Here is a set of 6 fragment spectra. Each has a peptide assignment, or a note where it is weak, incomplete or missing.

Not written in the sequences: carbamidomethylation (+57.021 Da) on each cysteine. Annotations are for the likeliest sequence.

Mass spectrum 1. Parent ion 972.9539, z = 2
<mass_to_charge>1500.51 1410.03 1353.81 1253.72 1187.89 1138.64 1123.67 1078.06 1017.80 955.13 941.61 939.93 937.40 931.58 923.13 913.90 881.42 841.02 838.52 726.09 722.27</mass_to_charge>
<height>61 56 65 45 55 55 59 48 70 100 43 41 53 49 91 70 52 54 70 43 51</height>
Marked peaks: y5+ at 722.27, y7+ at 937.40, y8+ at 1123.67, y10+ at 1353.81, y11+ at 1500.51
Sequences that fit:
1. TVEDFDDWTNWLLYK: fairly confident

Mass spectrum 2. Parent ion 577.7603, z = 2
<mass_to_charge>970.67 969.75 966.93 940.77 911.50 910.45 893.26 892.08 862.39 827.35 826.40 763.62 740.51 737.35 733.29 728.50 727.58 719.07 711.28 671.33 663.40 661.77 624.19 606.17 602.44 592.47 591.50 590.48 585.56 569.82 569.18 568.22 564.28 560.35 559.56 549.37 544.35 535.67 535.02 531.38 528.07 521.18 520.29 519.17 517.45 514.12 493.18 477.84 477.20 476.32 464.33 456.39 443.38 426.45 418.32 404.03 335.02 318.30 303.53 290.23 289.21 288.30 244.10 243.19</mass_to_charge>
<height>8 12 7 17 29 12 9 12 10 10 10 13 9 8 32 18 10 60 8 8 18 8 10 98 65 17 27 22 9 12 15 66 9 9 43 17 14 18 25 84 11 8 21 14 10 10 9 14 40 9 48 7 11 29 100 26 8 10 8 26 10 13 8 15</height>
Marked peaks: y2+ at 290.23, y3+ at 418.32, y4+ at 531.38, y5+ at 602.44, y6+ at 733.29, b6+ at 737.35, y7+ at 862.39
Sequences that fit:
1. EYEMALQDR: fairly confident

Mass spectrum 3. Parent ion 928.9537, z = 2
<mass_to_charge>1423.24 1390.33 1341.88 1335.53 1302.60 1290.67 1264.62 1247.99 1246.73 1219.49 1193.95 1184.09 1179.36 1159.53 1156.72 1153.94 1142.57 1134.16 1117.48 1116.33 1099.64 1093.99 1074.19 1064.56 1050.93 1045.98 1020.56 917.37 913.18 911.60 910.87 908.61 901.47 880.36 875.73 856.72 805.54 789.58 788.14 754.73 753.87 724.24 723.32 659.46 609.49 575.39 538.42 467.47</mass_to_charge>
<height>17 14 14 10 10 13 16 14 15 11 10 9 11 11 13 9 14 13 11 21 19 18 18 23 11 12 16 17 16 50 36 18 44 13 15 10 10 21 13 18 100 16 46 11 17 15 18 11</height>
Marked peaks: y3+ at 467.47, y4+ at 538.42, b5-H2O+ at 575.39, y5+ at 609.49, y6+ at 723.32, y6+ iso1 at 724.24, b8+ at 908.61, y9+ at 1064.56, y11-H2O+ at 1246.73, y11+ at 1264.62, b12-NH3+ at 1302.60
Sequences that fit:
1. TNVDYTVDLLNAAEYR: fairly confident
From protein: Acetyl-CoA carboxylase 1 (ACC1, Q8S6N5)

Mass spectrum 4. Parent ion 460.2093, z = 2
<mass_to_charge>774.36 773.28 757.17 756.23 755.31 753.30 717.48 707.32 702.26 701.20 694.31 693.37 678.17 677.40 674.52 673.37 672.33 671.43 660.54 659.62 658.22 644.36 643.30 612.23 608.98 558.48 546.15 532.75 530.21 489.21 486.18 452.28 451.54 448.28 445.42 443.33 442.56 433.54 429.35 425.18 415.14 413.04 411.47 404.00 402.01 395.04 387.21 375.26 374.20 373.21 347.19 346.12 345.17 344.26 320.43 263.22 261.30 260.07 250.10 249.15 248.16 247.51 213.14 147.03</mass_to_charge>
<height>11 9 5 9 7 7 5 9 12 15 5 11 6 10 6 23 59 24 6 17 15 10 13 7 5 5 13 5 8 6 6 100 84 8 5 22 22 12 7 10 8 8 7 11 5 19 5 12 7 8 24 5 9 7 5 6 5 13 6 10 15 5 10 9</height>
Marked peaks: nothing assigned
Sequences that fit: unassigned

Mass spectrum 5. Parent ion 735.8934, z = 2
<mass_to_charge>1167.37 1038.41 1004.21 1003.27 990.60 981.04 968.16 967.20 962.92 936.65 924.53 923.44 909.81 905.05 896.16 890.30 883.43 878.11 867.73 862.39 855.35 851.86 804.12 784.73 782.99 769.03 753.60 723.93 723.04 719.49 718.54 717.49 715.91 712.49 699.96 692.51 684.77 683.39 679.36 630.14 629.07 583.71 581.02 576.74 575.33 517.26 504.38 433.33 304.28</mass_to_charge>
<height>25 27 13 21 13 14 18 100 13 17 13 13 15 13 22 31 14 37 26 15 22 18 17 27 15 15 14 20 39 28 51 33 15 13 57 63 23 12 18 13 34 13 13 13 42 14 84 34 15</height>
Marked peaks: y3+ at 433.33, y4+ at 504.38, y5+ at 575.33, b6+ at 581.02, y13++ at 679.36, y8+ at 890.30, b9+ at 896.16, b10+ at 967.20, b10+ iso1 at 968.16, y9+ at 1003.27, y9+ iso1 at 1004.21, b11+ at 1038.41, b12+ at 1167.37
Sequences that fit:
1. (+42.01)-AVVGVLDSLAAEER: fairly confident

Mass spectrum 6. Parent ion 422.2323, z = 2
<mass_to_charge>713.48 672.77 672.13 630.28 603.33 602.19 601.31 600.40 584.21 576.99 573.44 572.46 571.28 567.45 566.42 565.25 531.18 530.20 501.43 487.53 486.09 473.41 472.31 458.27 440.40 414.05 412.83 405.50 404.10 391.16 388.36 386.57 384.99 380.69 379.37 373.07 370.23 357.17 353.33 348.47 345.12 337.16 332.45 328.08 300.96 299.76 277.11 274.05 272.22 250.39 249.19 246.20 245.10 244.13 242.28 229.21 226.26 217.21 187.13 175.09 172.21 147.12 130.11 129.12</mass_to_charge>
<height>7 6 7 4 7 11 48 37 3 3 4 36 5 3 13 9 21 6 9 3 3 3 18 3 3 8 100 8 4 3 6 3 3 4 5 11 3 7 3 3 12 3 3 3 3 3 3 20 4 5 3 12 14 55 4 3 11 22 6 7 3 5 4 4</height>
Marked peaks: y1-H2O+ at 129.12, y1+ at 147.12, b2-H2O+ or y2-H2O+ at 226.26, b2+ or y2+ at 244.13, y3+ at 373.07, p-H2O++ at 412.83, y4+ at 501.43, y5+ at 600.40
Sequences that fit:
1. ENVKEPK: tentative
2. KGGDELPK: doubtful
More than one sequence is compatible with the scan.

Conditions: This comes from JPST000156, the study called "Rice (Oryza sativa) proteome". The sample was prepared from Oryza sativa. Tryptic digests of cultured rice cell proteins, optionally fractionated by SCX or IEF; nanoLC-MS/MS on an LTQ Orbitrap hybrid ion trap-orbitrap. The sample was digested using trypsin. MS instrument: LTQ Orbitrap. Expect fragment mass errors of up to 0.5 m/z.